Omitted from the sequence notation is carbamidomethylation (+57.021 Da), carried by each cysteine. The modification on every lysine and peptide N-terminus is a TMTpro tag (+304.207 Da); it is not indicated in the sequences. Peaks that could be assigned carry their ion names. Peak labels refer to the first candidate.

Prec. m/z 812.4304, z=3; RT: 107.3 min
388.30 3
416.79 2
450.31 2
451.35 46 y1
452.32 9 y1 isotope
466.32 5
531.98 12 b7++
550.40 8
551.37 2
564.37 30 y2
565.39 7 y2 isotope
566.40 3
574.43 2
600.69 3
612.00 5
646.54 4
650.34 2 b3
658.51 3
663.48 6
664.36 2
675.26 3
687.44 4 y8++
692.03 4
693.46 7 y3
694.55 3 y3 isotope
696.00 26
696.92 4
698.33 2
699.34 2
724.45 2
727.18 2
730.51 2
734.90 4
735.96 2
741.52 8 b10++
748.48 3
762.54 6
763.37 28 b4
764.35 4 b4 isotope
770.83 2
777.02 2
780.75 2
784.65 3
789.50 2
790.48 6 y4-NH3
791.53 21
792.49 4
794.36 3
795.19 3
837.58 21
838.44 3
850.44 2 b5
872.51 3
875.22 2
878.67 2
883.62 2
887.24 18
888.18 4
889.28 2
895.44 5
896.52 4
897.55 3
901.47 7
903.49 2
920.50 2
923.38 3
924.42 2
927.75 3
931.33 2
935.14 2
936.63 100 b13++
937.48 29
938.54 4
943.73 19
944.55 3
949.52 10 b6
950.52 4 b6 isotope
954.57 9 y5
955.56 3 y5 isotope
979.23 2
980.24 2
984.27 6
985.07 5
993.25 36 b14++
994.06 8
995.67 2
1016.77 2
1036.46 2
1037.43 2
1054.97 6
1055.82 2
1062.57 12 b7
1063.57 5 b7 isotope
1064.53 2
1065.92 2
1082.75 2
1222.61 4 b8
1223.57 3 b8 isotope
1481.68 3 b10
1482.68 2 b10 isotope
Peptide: NCAISVICCVFNELK (very strong, 99%)
Modifications: only the fixed ones
Molecular formula: C93[13C]14H177N23[15N]4O30S3
Intensity explained: 52%
Backbone bonds with an ion: 10 of 14
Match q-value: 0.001
Source protein: DNA-dependent protein kinase catalytic subunit (PRKDC, P78527)
Taxon: Homo sapiens
Order taken from the database: N1-A3, C9-V10, F11-N12

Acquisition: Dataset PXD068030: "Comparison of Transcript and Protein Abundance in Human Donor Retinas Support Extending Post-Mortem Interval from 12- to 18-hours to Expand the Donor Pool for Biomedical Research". The sample analysed here came from Homo sapiens. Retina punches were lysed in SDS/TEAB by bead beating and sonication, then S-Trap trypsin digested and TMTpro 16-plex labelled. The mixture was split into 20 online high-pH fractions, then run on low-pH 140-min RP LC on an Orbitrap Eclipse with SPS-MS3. The sample: material: retina (macular punch inferior to fovea); mixed in multiplex: post-mortem interval 12 h and 18 h, 7 donors; fraction: high pH fraction 35% acetonitrile. The proteins underwent trypsin digestion. Instrument and fragmentation method: Orbitrap Eclipse, CID. Fragment tolerance: 0.5 m/z.